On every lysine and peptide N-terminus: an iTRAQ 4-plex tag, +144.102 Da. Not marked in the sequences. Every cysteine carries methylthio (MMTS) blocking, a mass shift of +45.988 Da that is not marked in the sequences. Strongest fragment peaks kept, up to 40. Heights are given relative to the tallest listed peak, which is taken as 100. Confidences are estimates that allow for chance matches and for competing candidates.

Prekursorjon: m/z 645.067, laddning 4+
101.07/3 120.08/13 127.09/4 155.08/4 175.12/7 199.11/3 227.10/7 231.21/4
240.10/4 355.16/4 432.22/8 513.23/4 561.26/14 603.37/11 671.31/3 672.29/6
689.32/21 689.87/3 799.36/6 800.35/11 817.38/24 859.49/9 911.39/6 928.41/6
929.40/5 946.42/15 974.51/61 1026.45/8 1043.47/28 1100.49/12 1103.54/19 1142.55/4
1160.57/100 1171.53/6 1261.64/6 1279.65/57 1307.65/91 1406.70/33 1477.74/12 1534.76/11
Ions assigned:
175.12  y1
432.22  y3
561.26  y4
689.32  y5
817.38  y6
946.42  y7
1043.47  y8
1100.49  y9
1171.53  y10
603.37  b3
859.49  b5
974.51  b6
1103.54  b7
1160.57  b8
1307.65  b9
1406.70  b10
1477.74  b11
1534.76  b12
671.31  y5-H2O
672.29  y5-NH3
799.36  y6-H2O
800.35  y6-NH3
928.41  y7-H2O
929.40  y7-NH3
1026.45  y8-NH3
513.23  y8-H2O++
1142.55  b8-H2O
1279.65  a9
127.09  int(GP-CO)
155.08  int(GP)
199.11  int(PE-CO)
227.10  int(PE)
355.16  int(PEQ)
101.07  immonium Q
120.08  immonium F
Proposed sequence: AKDQQDEGFVAGPEQQEQER 99%
Modified residues: only the fixed ones
Matched intensity: 97%
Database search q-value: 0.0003
Order taken from the database: A1-D3, Q18-E19

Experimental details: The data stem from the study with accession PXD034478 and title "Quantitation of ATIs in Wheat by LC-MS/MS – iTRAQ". The study covers Triticum aestivum and Triticum turgidum subsp. durum. Sample details: material: wholemeal flour (grain); extract: total extractable protein (50% 1-propanol, Tris-HCl, DTT), tryptic peptides; itraq mix: control cultivar (114, 116) and ATI-silenced line (115, 117). The protease used was trypsin. Analysis was carried out on Q Exactive HF.